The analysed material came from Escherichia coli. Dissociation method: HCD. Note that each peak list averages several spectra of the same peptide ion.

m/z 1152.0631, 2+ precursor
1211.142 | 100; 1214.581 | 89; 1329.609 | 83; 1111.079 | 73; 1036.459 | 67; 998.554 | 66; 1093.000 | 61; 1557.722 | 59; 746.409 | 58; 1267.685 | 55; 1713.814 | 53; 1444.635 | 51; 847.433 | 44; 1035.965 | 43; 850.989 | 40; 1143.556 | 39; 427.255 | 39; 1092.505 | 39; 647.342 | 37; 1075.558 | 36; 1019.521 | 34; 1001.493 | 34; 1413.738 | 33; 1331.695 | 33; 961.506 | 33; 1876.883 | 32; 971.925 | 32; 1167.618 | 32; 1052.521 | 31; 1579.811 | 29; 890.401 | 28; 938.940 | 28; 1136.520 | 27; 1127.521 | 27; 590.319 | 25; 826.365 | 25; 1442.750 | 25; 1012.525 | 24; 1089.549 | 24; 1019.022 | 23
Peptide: AELLYGVIDN[+0.9840]SDFYRNDVAK
Certainty: highly likely
Calculated mass: 2302.1117 Da; Bonds covered: 8 of 19; Protein match: Phosphoserine aminotransferase (serC, P23721); Residues: 273-292; Taxon: Escherichia coli; Residues whose order the peaks leave open: A1-L4, S11-D12, F13-K20
Assignments: y10 1214.58; y11 1329.61; y13 1557.72; b7 746.41; y15 1713.81; y12 1444.64; parent-NH3++ 1143.56; b4 427.26; b6 647.34; y16 1876.88; y16++ 938.94; b5 590.32; y8 1012.53; b10 1089.55